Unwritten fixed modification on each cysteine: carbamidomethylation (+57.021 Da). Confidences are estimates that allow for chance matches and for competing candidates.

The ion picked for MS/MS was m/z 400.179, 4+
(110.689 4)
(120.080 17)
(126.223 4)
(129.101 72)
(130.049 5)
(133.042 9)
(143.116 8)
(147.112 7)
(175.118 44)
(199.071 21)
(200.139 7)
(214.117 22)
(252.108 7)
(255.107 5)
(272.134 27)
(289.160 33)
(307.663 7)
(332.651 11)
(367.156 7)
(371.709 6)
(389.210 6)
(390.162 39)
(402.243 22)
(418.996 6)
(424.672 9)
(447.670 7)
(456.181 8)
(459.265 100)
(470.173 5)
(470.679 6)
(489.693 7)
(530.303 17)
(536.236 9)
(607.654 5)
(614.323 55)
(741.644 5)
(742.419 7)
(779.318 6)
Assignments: y1 = 175.118; y2 = 289.160; y3 = 402.243; y4 = 459.265; y5 = 530.303; b2 = 252.108; b4 = 536.236; b5++ = 332.651; b6 = 779.318; b6++ = 390.162; b7++ = 470.173; y2-NH3 = 272.134; immonium F = 120.080; immonium C(cam) = 133.042
Candidate: HNFHQDCEAGLNR, 99%
PTMs: only the fixed ones
Formula: C65H96N24O22S
Bonds covered: 10 of 12
Measured neutral mass: 1596.687 Da
Residues whose order the peaks leave open: H1-N2, F3-H4

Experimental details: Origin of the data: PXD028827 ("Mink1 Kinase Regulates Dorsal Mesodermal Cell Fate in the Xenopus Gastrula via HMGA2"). Taxon: Xenopus tropicalis. The sample: material: whole embryo lysate, soluble fraction; genotype: wild type; treatment: uninjected control; time: stage 12. Instrument | LTQ Orbitrap Elite.